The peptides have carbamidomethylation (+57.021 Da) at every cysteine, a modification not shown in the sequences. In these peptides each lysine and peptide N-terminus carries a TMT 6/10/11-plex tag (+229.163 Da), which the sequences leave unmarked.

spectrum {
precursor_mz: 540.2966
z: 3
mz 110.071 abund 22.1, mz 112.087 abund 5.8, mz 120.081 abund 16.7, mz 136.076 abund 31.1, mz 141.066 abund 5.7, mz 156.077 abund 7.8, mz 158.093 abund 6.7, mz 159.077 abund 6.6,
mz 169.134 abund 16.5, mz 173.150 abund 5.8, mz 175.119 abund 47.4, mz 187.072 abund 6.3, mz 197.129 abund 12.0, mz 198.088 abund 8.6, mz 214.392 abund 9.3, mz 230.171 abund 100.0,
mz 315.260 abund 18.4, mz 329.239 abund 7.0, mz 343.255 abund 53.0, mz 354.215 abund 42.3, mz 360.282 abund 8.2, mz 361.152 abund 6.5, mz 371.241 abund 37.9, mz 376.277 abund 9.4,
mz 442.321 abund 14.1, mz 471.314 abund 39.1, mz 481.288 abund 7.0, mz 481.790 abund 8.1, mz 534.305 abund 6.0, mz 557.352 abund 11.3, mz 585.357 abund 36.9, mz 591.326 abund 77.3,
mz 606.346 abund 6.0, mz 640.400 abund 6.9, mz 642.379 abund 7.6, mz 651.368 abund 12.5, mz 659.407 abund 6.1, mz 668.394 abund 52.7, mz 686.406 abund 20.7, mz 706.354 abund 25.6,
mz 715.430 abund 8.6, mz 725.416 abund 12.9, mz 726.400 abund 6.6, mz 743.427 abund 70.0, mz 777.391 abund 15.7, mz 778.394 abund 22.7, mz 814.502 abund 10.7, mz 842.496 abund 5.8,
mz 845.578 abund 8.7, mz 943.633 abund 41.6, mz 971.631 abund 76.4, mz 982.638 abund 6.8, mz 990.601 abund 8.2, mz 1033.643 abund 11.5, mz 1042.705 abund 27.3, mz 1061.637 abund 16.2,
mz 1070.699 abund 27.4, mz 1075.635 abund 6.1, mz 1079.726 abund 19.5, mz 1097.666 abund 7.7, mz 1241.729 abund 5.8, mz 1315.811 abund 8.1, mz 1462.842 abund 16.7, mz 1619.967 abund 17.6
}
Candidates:
1) LQNTGVADGYPVR - 99%
Mods: only the fixed ones
Error: +0.1 ppm
Share of listed intensity explained: 60%
Backbone bonds with an ion: 11 of 12
Source protein: Palladin (PALLD, Q8WX93)
Marked peaks: 175.12 is y1 +R | 371.24 is y3 +PV | 534.31 is y4 +Y | 591.33 is y5 +G | 706.35 is y6 +D | 777.39 is y7 +A | 343.26 is b1 +L | 471.31 is b2 +Q | 585.36 is b3 +N | 686.41 is b4 +T | 743.43 is b5 +G | 842.50 is b6 +V | 158.09 is y1-NH3 | 354.22 is y3-NH3 | 668.39 is b4-H2O | 725.42 is b5-H2O | 726.40 is b5-NH3 | 315.26 is a1 | 715.43 is a5 | 814.50 is a6 | 141.07 is internal TG-H2O | 159.08 is internal TG | 169.13 is internal PV-CO | 187.07 is internal AD | 197.13 is internal PV | 112.09 is Imm-R-NH3 | 136.08 is Imm-Y | 230.17 is intact tag

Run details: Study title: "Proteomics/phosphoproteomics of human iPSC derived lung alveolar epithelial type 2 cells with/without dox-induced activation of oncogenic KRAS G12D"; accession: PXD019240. Species: Homo sapiens. Experimental condition: strain: iPSC line with NKX2-1 GFP and SFTPC tdTomato reporters; material: iPSC-derived alveolar epithelial type 2 cells; genotype: doxycycline-inducible KRAS G12D in AAVS1; extract: whole proteome; tmt mix: doxycycline vs vehicle. The digesting enzyme was trypsin. Instrument used: Q Exactive HF-X. Note that fragments of known charge are reported as if singly charged.